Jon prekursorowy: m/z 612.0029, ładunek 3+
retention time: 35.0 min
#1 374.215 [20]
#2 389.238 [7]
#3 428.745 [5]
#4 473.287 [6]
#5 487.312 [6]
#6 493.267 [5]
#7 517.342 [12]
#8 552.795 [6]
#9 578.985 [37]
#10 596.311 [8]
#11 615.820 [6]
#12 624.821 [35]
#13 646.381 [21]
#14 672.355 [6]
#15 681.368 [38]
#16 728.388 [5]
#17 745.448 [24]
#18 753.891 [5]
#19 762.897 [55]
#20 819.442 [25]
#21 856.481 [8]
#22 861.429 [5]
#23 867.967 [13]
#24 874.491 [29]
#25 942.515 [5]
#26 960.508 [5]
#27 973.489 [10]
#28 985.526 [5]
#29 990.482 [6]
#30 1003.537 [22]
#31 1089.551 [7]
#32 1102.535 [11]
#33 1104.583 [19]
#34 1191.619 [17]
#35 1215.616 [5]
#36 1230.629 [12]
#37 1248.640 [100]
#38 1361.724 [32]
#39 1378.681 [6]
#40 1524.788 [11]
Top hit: VPLYIGSTEEVEKLEK - secure, 99%
Modifications: none
Elemental formula: C83H136N18O28
Theoretical neutral mass: 1832.9771 Da
Share of listed intensity explained: 82%
Backbone bonds with an ion: 13 of 15
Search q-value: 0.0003
Neutral mass: 1832.987 Da
Residues the ladder does not order: L14-K16
Fragment ions:
#1 374.215 [20] [?]
#2 389.238 [7] [y3]
#3 428.745 [5] [y7-H2O^2]
#4 473.287 [6] [?]
#5 487.312 [6] [?]
#6 493.267 [5] [y8-H2O^2]
#7 517.342 [12] [y4]
#8 552.795 [6] [y9^2]
#9 578.985 [37] [?]
#10 596.311 [8] [y10^2]
#11 615.820 [6] [y11-H2O^2]
#12 624.821 [35] [y11^2]
#13 646.381 [21] [y5]
#14 672.355 [6] [y12-H2O^2]
#15 681.368 [38] [y12^2]
#16 728.388 [5] [?]
#17 745.448 [24] [y6]
#18 753.891 [5] [y13-H2O^2]
#19 762.897 [55] [y13^2]
#20 819.442 [25] [y14^2]
#21 856.481 [8] [y7-H2O]
#22 861.429 [5] [?]
#23 867.967 [13] [y15^2]
#24 874.491 [29] [y7]
#25 942.515 [5] [?]
#26 960.508 [5] [b9]
#27 973.489 [10] [?]
#28 985.526 [5] [y8-H2O]
#29 990.482 [6] [?]
#30 1003.537 [22] [y8]
#31 1089.551 [7] [b10]
#32 1102.535 [11] [?]
#33 1104.583 [19] [y9]
#34 1191.619 [17] [y10]
#35 1215.616 [5] [?]
#36 1230.629 [12] [y11-H2O]
#37 1248.640 [100] [y11]
#38 1361.724 [32] [y12]
#39 1378.681 [6] [?]
#40 1524.788 [11] [y13]

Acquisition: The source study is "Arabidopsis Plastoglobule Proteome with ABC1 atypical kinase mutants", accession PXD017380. The sample was sourced from Arabidopsis thaliana. Recorded for this sample: strain: Col-0; time: 2.5 weeks growth; medium: soil, 16 hour photoperiod. Digestion was done with trypsin. Recorded on Q Exactive.